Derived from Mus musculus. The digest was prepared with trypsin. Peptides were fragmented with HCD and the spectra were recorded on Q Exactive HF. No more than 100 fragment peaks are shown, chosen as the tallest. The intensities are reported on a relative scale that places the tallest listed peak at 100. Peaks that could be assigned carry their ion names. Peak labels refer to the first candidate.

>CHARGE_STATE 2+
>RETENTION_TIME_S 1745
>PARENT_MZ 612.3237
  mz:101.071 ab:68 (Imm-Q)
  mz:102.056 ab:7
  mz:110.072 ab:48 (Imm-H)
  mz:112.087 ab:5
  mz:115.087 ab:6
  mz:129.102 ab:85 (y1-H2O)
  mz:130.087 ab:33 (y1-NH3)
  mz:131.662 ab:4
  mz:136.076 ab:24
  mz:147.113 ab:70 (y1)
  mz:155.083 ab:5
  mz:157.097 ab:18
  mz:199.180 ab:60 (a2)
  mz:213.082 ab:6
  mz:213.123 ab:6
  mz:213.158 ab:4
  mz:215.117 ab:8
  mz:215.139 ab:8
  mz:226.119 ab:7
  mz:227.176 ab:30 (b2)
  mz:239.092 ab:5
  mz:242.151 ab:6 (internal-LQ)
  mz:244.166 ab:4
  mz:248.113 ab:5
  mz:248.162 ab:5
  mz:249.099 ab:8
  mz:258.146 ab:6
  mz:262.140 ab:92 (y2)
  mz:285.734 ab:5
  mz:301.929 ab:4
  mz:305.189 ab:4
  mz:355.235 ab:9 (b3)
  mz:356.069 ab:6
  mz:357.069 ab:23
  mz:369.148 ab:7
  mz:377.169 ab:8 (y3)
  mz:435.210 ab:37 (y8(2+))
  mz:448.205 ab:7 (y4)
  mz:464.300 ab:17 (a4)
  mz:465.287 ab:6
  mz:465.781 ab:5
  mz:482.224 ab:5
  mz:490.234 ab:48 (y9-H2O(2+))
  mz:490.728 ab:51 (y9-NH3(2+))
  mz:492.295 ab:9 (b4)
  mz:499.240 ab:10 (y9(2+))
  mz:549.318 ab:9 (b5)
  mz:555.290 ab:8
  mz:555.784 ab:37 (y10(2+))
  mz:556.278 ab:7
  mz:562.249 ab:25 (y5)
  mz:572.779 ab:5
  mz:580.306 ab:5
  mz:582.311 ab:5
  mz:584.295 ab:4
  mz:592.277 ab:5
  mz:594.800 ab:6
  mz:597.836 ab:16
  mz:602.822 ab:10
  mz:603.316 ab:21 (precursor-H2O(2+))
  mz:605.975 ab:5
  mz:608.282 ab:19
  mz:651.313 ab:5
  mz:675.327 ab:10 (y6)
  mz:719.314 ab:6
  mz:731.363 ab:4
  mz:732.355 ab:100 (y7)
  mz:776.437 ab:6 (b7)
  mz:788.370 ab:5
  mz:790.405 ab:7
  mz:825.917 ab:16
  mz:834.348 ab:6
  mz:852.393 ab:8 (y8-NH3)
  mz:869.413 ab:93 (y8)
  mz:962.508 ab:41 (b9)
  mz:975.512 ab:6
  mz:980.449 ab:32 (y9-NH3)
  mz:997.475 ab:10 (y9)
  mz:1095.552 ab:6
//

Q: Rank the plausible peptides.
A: LLQHGINADDK
Estimated probability: 99%

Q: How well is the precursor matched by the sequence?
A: We calculate m/z 612.3226, so the error is +1.8 ppm.

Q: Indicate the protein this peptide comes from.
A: Importin-9 (Ipo9, Q91YE6), residues 866 to 876 (not unique: other genes encoding it, 1).